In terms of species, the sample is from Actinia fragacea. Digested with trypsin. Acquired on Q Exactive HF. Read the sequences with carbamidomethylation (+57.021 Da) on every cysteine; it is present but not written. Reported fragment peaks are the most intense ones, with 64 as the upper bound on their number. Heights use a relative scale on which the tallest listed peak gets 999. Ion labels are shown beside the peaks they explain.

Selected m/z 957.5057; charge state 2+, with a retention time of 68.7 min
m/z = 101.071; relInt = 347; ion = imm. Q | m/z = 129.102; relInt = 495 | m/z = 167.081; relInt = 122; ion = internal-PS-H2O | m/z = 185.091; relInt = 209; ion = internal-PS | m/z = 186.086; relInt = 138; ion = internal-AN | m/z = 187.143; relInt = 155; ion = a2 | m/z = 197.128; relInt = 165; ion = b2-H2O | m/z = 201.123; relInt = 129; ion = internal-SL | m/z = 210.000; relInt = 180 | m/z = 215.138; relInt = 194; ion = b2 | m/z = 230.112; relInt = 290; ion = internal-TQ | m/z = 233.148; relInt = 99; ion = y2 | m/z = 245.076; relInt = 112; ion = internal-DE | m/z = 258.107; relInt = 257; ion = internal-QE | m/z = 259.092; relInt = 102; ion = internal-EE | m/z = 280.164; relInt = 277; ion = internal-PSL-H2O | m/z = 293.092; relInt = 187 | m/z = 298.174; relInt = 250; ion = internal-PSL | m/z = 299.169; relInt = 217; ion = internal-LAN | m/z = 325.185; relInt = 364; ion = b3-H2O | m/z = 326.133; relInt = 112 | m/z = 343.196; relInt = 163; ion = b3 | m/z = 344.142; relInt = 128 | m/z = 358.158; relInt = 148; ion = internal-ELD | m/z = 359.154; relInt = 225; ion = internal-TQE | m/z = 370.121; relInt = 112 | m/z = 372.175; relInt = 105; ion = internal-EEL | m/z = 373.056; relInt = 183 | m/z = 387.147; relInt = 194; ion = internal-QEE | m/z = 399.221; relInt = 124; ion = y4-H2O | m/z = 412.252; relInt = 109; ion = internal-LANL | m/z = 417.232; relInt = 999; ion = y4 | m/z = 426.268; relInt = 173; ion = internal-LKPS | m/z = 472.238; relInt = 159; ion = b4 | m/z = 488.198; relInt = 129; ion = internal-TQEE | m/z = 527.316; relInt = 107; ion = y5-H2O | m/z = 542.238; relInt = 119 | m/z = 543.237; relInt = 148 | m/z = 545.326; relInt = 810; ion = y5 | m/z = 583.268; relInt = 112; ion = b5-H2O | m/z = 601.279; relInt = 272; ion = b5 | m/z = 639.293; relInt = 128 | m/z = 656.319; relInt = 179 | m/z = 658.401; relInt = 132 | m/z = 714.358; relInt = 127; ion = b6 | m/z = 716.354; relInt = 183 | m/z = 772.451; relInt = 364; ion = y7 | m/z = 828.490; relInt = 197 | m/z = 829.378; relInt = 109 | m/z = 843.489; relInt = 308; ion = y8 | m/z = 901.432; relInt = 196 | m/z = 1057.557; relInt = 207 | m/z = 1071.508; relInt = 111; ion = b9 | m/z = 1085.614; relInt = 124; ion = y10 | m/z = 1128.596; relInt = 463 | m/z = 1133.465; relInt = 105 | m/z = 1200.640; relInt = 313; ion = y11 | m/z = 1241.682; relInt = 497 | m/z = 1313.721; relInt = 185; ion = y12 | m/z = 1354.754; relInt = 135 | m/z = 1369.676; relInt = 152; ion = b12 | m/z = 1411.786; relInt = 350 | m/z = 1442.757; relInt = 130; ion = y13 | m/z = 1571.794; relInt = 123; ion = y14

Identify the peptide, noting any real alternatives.
- LTQEELDELANLKPSLT - 99%

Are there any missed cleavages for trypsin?
None present.

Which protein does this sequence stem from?
EF-hand domain-containing protein 1-like (LOC116292135, A0A6P8HRE0, Actinia tenebrosa), residues 51 to 67.

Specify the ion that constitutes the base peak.
What appears at m/z 417.232 is y4, namely the last 4 residues (PSLT), charge 1+.

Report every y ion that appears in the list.
y2, y4, y5, y7, y8, y10, y11, y12, y13 and y14.